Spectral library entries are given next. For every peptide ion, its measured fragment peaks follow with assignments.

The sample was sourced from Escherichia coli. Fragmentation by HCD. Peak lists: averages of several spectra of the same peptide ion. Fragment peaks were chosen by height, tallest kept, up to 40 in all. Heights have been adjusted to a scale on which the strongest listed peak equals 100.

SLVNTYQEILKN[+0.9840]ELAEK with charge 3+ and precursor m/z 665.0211
147.112 13 y1
173.128 100 a2
201.122 53 b2
347.192 12 y3
702.356 28
704.346 27 y6
739.885 15 y12^2+
740.397 12 y12^2+ isotope
790.408 21 y13^2+
832.430 13 y7
838.922 19 y14-NH3^2+
847.432 44 y14^2+
896.967 22 y15^2+
897.469 31 y15^2+ isotope
945.526 14 y8
Confidence: very strong, 99%